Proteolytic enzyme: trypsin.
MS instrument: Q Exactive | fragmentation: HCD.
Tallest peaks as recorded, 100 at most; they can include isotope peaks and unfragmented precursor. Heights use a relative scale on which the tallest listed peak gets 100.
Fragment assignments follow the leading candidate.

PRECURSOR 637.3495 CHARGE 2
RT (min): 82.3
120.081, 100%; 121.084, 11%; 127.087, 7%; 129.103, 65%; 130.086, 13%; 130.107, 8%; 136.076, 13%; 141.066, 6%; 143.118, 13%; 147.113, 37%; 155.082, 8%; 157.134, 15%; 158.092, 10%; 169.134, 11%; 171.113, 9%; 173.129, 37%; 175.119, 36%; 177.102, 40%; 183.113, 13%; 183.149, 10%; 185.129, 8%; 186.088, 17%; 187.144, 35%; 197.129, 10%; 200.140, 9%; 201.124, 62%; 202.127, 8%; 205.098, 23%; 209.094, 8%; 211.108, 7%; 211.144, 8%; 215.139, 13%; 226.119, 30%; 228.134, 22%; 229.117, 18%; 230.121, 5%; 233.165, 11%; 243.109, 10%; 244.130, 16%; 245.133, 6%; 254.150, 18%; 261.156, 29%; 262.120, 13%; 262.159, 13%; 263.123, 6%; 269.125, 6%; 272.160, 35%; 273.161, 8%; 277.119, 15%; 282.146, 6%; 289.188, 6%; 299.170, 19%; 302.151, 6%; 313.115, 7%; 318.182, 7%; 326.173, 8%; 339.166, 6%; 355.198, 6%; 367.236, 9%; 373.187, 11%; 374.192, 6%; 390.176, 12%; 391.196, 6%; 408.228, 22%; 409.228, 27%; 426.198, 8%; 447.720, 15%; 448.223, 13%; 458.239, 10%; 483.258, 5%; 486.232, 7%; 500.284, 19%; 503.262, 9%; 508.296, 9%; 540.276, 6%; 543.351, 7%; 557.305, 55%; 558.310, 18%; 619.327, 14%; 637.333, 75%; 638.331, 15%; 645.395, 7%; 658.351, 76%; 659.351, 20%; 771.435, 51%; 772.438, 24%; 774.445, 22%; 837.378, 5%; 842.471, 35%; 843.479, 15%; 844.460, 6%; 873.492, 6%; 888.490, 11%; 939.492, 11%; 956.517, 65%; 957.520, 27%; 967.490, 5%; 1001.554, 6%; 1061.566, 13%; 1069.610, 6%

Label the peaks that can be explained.
175.12 -> y1, 500.28 -> y4, 557.31 -> y5, 658.35 -> y6, 771.44 -> y7, 842.47 -> y8, 956.52 -> y9, 1069.61 -> y10, 205.10 -> b2, 318.18 -> b3, 503.26 -> b5, 158.09 -> y1-NH3, 483.26 -> y4-NH3, 540.28 -> y5-NH3, 939.49 -> y9-NH3, 486.23 -> b5-NH3, 177.10 -> a2, 254.15 -> GPV internal, 272.16 -> LTG internal, 299.17 -> INA internal, 326.17 -> PVE internal, 355.20 -> TGPV internal, 120.08 -> F immonium, 121.08 -> F immonium iso1, 558.31 -> y5 iso1, 659.35 -> y6 iso1, 772.44 -> y7 iso1, 843.48 -> y8 iso1, 957.52 -> y9 iso1

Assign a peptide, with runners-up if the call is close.
GFINALTGPVER
Estimated confidence: confident
Close rivals: none

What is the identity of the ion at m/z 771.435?
m/z 771.435 corresponds to y7, i.e. the last 7 residues (LTGPVER), charge 1+.

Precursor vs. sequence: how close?
+1.4 ppm, based on a calculated m/z of 637.3486.

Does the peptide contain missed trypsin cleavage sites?
No.